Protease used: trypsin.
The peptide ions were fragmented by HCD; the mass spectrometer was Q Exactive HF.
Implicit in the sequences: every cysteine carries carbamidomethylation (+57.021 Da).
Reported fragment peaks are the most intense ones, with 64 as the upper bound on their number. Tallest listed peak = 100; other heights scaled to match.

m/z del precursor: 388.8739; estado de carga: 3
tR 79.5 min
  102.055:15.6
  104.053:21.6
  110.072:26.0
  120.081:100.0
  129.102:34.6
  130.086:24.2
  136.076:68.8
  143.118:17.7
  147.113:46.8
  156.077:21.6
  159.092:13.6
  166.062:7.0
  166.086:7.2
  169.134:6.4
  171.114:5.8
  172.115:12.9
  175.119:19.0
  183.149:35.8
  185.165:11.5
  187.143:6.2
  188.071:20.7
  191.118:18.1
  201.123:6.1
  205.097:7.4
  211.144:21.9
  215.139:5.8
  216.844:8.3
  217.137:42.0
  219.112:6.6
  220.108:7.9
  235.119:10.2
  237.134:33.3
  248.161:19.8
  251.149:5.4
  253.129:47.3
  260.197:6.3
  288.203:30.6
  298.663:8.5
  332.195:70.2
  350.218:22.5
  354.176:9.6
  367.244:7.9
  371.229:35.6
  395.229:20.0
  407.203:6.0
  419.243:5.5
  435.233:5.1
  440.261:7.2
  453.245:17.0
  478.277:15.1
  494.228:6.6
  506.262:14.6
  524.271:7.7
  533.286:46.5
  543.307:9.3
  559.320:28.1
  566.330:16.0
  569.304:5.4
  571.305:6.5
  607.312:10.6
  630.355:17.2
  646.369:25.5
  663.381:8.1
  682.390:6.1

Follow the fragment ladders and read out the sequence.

The neutral mass is 1163.600 Da for the 3+ precursor at m/z 388.8739.

y fragments, read from the C-terminus, starting with one water and one proton (19.018):
y1 147.113: +128.095 = K
y2 248.161: +101.048 = T
y3 395.229: +147.068 = F
y4 524.271: +129.042 = E
Difference between MH+ and the last y ion: 640.34 = residues not identified by this step

b series, read from the N-terminus, starting from a proton (1.007):
b2 237.134: +236.127 = possibly H + V (order not shown)
b3 350.218: +113.084 = L/I
b4 478.277: +128.059 = Q

From b 478.277, y 524.271 and the neutral mass: 163.07 = Y

Together the steps give [236.127 Da]LQYEFTK, with each open stretch written as its mass. L = Leu or Ile.

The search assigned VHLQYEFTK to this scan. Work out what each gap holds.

236.127 Da is VH, whose residues add up to 236.127.
Total: 1163.598 Da calculated, 1163.600 Da from the precursor.

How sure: high, 99%
Fragment matches:
* 147.113 = y1
* 248.161 = y2
* 395.229 = y3
* 524.271 = y4
* 237.134 = b2
* 350.218 = b3
* 478.277 = b4
* 129.102 = y1-H2O
* 130.086 = y1-NH3
* 506.262 = y4-H2O
* 102.055 = imm(E)
* 110.072 = imm(H)
* 120.081 = imm(F)
* 136.076 = imm(Y)